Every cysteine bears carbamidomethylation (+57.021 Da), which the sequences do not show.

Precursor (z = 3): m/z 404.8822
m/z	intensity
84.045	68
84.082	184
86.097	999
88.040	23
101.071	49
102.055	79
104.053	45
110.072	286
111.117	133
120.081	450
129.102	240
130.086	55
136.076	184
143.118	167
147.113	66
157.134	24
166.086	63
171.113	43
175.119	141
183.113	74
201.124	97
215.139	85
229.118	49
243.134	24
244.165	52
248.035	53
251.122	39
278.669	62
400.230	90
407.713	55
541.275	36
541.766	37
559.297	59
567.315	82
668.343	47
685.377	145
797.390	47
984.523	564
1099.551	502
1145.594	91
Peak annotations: 86.097 = immonium L/I, 984.523 = y8, 1099.551 = y9, 143.118 = internal GL-CO, 685.377 = y5, 175.119 = y1, 201.124 = a2, 400.230 = y3, 215.139 = internal LE-CO, 102.055 = immonium E, 84.045 = immonium E-H2O, 278.669 = y4^2+, 407.713 = y6^2+, 229.118 = b2, 101.071 = immonium Q, 668.343 = y5-NH3, 797.390 = y6-NH3, 171.113 = internal GL, 541.766 = y9-NH3^2+, 541.275 = y9-H2O^2+, 243.134 = internal LE, 88.040 = immonium D
Possible peptides:
#1 LDGLEERPQR [99%]
Modified residues: none
Chemical formula: C50H85N17O18
Monoisotopic mass: 1211.6258 Da
Bonds covered: 7 of 9
Organism: Mus musculus
Observed mass: 1211.625 Da
Stretches of unproven order: G3-L4, P8-Q9

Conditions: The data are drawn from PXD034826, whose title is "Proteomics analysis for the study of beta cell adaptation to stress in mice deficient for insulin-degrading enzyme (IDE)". Taxon: Mus musculus. Digest: trypsin. The mass spectrometer used for acquisition was timsTOF. Processing: isotope clusters collapsed and converted to charge 1; other peaks left as measured.